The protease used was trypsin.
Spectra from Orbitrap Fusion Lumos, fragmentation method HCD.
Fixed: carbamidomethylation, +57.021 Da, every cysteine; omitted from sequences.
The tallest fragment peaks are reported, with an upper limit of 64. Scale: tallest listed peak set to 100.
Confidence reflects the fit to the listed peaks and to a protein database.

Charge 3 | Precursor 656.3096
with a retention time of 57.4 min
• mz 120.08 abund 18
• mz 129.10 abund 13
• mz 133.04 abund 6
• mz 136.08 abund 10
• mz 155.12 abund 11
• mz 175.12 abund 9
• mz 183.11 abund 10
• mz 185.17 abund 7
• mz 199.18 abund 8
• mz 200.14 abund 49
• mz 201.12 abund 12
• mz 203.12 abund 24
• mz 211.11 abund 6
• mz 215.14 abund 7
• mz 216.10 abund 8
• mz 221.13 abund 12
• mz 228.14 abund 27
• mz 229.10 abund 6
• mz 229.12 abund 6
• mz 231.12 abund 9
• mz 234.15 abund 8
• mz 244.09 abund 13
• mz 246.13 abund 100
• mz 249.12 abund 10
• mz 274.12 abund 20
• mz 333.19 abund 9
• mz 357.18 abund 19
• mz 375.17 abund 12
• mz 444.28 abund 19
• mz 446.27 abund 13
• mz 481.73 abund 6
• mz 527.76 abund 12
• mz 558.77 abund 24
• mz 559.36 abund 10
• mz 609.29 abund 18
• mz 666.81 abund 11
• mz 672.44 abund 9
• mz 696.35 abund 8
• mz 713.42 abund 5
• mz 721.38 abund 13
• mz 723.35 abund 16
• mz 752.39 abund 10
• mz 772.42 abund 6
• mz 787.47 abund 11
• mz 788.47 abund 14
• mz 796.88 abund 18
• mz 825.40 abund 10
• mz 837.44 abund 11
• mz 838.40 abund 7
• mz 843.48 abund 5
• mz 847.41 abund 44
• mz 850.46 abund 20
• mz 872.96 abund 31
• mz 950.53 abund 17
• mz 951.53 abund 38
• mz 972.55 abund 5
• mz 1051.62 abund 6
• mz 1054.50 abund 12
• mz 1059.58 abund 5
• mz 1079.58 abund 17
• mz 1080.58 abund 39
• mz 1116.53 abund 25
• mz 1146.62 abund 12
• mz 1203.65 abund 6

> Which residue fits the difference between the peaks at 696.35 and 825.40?
Here the gap is 129.05, a match for glutamate (E) with its residue mass of 129.04.

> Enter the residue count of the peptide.
A total of 17 residues.

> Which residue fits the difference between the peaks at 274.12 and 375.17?
The match is threonine (T): gap 101.05, residue mass 101.05.

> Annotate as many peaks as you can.
- y1 +R, 175.12
- y6, 696.35
- y7 +E, 825.40
- y8++ +H, 481.73
- y10 +PG, 1116.53
- y10++, 558.77
- y11++ +T, 609.29
- y12++ +D, 666.81
- y13++ +L, 723.35
- y14++ +F, 796.88
- y15++ +T, 847.41
- b2 +CI, 274.12
- b3 +T, 375.17
- y15-H2O++, 838.40
- a1, 133.04
- a2, 246.13
- F immonium, 120.08

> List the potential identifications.
CITFLDTPGHEAFTAMR
Probability: 0.99